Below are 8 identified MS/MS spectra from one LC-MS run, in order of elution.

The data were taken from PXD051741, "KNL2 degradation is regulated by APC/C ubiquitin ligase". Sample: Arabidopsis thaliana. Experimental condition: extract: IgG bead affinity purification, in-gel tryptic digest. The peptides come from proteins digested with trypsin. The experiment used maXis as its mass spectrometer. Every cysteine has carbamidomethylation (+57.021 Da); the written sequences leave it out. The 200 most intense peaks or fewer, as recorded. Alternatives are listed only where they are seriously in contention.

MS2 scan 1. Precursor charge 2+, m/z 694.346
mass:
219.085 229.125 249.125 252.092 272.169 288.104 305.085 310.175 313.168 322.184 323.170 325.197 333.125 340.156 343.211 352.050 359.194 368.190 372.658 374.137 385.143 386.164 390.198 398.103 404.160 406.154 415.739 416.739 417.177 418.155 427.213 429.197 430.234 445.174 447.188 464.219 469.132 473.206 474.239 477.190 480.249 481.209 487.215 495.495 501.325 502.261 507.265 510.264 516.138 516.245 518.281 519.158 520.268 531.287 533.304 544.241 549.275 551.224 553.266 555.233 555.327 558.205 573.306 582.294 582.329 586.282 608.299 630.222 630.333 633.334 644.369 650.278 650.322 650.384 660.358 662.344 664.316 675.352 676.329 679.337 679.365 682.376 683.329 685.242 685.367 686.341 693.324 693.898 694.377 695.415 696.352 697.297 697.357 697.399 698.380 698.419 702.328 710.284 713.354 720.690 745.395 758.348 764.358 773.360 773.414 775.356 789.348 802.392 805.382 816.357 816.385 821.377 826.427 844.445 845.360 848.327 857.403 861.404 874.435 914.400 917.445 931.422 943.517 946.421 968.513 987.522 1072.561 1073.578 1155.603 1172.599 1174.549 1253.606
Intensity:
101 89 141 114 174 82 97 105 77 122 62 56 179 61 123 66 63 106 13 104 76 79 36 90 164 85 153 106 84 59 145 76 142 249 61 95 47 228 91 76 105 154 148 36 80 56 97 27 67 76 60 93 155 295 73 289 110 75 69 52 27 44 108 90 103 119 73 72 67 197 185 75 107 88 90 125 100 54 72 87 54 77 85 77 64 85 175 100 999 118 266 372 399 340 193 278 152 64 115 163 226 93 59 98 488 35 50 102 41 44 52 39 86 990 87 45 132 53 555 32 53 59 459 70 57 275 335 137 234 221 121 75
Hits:
1. APM[Oxidation]EVAEITSAPR [0.99]
Matched intensity: 28%
Assigned peaks:
| m/z | ion |
|---|---|
| 844.445 | y8 |
| 773.414 | y7 |
| 943.517 | y9 |
| 1072.561 | y10 |
| 531.287 | y5 |
| 544.241 | b5 |
| 445.174 | b4 |
| 473.206 | internal-PM[Oxidation]EV |
| 644.369 | y6 |
| 272.169 | y2 |
| 430.234 | y4 |
| 857.403 | b8 |
| 662.344 | parent-CH4SO^2+ |
| 343.211 | y3 |
| 650.322 | y12-NH3^2+ |
| 374.137 | internal-PM[Oxidation]E |
| 826.427 | y8-H2O |
| 417.177 | a4 |
| 516.245 | a5 |
| 429.197 | internal-EVAE |
| 447.188 | internal-M[Oxidation]EVA |
| 325.197 | y3-H2O |

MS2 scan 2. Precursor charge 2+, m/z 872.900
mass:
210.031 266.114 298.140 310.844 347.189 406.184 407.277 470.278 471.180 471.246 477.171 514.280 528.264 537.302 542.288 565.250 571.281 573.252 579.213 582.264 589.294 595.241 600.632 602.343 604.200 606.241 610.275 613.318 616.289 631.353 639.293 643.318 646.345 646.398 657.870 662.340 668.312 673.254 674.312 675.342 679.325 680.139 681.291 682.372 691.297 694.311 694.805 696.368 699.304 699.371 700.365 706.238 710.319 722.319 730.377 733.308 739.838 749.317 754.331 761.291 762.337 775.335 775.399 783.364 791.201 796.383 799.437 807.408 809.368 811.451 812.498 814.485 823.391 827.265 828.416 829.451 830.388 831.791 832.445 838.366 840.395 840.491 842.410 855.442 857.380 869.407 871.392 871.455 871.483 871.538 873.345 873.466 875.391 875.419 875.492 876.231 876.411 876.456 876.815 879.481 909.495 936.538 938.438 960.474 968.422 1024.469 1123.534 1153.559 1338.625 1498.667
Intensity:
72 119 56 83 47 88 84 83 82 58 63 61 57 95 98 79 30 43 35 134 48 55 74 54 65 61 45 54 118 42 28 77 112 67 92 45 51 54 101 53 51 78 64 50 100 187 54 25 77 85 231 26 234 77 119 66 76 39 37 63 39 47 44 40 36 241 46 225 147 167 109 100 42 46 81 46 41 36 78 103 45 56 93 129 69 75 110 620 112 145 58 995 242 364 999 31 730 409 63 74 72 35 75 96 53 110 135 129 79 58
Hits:
1. VFCSQVSNLSTEM[Oxidation]AR [0.90]
Matched intensity: 7%
Assigned peaks:
| m/z | ion |
|---|---|
| 710.319 | y6 |
| 1123.534 | y10 |
| 1024.469 | y9 |
| 960.474 | y9-CH4SO |
| 1338.625 | y12 |
| 606.241 | y5-NH3 |
| 1498.667 | y13 |
| 823.391 | y7 |

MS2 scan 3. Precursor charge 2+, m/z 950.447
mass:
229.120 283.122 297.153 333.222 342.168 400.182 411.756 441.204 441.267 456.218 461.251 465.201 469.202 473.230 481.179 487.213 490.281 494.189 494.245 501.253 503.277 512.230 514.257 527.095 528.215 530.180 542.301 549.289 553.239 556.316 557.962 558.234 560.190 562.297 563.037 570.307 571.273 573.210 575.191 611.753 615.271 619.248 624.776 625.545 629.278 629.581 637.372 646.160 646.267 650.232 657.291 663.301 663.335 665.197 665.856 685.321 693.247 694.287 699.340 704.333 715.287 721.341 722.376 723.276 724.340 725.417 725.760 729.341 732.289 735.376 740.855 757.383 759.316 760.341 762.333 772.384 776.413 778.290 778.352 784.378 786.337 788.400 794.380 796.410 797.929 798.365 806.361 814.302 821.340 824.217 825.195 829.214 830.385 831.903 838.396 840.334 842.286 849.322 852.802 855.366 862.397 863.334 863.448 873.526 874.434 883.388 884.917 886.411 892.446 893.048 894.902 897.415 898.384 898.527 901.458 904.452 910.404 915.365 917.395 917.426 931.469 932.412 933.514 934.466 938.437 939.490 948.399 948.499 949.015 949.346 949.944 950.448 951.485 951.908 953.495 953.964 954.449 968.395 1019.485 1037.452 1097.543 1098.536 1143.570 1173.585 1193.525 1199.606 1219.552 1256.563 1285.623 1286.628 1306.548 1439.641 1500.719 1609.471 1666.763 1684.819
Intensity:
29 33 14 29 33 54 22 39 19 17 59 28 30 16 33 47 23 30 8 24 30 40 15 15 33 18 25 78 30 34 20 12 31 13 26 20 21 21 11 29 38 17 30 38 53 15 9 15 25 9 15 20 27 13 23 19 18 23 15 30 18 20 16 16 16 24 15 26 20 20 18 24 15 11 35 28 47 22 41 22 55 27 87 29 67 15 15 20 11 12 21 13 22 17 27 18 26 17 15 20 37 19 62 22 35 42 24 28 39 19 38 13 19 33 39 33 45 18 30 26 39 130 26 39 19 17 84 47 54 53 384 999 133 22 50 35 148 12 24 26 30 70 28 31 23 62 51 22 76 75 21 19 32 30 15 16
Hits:
1. LDGNSQSTFSSLNSEVSK [0.99]
Matched intensity: 30%
Assigned peaks:
| m/z | ion |
|---|---|
| 950.448 | parent^2+ |
| 932.412 | b9-H2O |
| 549.289 | y5 |
| 1285.623 | y12 |
| 1286.628 | y12 isotope |
| 863.448 | y8 |
| 400.182 | b4 |
| 1219.552 | b12-H2O |
| 487.213 | b5 |
| 776.413 | y7 |
| 615.271 | b6 |
| 1500.719 | y14 |
| 1097.543 | y10 |
| 469.202 | b5-H2O |
| 229.120 | b2 |
| 663.335 | y6 |
| 1037.452 | b10 |
| 1666.763 | b16 |

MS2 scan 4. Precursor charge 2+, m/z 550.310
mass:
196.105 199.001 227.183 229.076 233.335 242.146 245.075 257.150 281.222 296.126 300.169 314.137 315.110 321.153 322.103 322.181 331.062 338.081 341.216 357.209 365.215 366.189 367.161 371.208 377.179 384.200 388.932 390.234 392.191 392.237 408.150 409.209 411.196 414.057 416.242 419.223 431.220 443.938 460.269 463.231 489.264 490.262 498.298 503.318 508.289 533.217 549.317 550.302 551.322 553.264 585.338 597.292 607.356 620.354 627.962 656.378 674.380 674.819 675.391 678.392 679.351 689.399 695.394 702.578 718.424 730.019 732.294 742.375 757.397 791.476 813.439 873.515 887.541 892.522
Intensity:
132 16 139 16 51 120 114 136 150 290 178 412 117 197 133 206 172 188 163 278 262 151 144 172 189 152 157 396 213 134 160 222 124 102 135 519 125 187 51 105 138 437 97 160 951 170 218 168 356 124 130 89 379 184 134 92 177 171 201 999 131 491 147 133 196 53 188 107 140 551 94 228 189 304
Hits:
1. EPAIWITAAK [0.90]
Matched intensity: 9%
Assigned peaks:
| m/z | ion |
|---|---|
| 689.399 | y6 |
| 390.234 | y4 |
| 873.515 | y8 |
| 503.318 | y5 |
| 597.292 | b5 |

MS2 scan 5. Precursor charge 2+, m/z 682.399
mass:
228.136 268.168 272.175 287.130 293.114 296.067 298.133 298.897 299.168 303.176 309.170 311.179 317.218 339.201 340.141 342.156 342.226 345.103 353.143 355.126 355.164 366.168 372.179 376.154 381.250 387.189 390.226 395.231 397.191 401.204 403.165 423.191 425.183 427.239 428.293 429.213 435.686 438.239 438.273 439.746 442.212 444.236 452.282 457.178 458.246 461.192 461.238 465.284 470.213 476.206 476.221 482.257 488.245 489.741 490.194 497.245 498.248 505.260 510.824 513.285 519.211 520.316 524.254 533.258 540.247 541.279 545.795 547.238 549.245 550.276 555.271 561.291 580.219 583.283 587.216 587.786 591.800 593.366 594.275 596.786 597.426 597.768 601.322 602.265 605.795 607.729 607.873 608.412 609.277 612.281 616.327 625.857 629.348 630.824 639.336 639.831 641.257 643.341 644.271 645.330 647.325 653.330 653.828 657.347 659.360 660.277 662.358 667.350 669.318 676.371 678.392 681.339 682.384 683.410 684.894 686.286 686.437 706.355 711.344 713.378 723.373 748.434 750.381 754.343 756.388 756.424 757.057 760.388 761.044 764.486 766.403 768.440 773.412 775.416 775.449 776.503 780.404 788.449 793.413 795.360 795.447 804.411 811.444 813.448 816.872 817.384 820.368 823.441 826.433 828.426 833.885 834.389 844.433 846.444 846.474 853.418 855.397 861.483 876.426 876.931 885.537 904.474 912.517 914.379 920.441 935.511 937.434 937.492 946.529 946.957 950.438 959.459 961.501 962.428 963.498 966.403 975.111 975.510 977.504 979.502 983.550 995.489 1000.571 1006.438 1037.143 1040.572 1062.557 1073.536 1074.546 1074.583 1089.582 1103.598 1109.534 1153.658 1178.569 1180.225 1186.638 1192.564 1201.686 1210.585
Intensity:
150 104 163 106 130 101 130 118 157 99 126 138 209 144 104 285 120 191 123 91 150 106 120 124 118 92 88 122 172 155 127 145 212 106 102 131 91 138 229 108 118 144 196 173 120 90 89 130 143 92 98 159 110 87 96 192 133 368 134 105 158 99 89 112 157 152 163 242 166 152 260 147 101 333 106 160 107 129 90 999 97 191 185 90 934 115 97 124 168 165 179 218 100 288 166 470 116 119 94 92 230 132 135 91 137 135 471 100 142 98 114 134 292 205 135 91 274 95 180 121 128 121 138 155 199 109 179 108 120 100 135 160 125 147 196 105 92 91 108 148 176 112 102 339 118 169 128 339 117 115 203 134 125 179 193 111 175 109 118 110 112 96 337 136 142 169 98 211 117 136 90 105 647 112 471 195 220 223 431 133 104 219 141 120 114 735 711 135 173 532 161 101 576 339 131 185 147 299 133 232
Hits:
1. IPLGAVGYYIVAK [0.90]
Matched intensity: 8%
Assigned peaks:
| m/z | ion |
|---|---|
| 1040.572 | y10 |
| 1153.658 | y11 |
| 813.448 | y7 |
| 912.517 | y8 |
| 625.857 | y12^2+ |
| 317.218 | y3 |
| 452.282 | b5 |
| 593.366 | y5 |
| 381.250 | b4 |
| 756.424 | y6 |
| 983.550 | y9 |

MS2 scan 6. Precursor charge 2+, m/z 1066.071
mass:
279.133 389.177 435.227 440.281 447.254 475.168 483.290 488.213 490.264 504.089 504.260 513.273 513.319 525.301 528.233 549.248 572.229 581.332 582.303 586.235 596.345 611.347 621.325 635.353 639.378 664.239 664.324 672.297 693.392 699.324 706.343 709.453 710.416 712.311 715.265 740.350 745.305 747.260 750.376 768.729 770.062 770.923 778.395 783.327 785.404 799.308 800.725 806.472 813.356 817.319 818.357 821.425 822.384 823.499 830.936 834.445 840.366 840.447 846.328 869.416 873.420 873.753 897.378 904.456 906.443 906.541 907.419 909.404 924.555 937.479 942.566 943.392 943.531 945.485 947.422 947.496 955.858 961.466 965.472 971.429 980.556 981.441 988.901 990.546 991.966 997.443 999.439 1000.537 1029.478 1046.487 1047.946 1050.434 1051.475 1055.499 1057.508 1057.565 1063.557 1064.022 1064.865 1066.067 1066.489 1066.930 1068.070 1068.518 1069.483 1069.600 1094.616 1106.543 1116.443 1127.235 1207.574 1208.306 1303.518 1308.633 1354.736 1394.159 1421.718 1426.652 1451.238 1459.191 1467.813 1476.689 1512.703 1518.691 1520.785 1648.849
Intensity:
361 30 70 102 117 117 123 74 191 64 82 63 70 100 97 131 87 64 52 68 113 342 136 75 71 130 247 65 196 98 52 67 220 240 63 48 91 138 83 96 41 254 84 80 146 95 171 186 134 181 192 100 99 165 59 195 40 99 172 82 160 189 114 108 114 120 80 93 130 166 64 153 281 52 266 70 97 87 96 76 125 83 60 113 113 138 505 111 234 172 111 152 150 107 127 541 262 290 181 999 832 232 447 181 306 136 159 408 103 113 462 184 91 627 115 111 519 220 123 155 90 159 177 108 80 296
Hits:
1. LANALQVLTTSNQLSSSLDR [0.90]
Matched intensity: 30%
Assigned peaks:
| m/z | ion |
|---|---|
| 1066.067 | parent^2+ |
| 1308.633 | y12 |
| 1057.565 | parent-NH3^2+ |
| 1421.718 | y13 |
| 1207.574 | y11 |
| 1106.543 | y10 |
| 611.347 | b6 |
| 1648.849 | y15 |
| 664.324 | y6 |
| 710.416 | b7 |
| 693.392 | b7-NH3 |
| 490.264 | y4 |
| 806.472 | b8-NH3 |
| 823.499 | b8 |
| 1094.616 | b11-H2O |
| 924.555 | b9 |
| 483.290 | b5 |
| 906.541 | b9-H2O |
| 1354.736 | b13 |
| 1467.813 | b14 |
| 1520.785 | y14 |

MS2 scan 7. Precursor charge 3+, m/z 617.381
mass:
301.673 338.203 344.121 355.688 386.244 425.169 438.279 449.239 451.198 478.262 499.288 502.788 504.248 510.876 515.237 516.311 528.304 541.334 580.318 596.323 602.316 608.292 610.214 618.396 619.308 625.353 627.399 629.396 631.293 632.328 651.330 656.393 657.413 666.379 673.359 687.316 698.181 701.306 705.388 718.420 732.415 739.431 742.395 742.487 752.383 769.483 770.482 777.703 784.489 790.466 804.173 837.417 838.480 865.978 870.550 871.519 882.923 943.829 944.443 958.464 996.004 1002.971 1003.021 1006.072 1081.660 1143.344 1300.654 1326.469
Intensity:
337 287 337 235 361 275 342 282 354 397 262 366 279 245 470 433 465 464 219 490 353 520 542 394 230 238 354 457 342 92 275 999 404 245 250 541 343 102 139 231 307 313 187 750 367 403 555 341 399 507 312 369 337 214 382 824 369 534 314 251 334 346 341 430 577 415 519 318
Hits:
1. KIESVVLPLELLQQLK [0.90]
Matched intensity: 20%
Assigned peaks:
| m/z | ion |
|---|---|
| 656.393 | b6 |
| 871.519 | y7 |
| 742.487 | y6 |
| 1081.660 | y9 |
| 541.334 | y9^2+ |
| 629.396 | y5 |
| 516.311 | y4 |
| 769.483 | b7 |
| 499.288 | y4-NH3 |

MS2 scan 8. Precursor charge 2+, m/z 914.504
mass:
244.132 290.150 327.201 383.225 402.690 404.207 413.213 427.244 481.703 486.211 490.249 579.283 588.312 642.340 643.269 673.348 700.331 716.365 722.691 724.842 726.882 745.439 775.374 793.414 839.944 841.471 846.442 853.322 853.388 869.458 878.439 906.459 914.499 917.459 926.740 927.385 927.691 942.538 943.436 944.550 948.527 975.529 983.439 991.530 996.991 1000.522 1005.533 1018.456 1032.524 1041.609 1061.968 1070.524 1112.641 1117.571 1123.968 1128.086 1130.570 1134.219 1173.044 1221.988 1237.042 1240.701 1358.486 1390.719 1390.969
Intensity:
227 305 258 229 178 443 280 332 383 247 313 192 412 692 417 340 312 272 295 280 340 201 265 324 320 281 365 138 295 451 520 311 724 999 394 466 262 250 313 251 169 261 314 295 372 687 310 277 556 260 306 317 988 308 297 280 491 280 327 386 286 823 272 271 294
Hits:
1. FNLNVQAVNVLLDNVR [0.90]
Matched intensity: 18%
Assigned peaks:
| m/z | ion |
|---|---|
| 1112.641 | y10 |
| 1240.701 | y11 |
| 1000.522 | b9 |
| 869.458 | b8-NH3 |
| 588.312 | b5 |
| 716.365 | b6 |
| 1041.609 | y9 |
| 942.538 | y8 |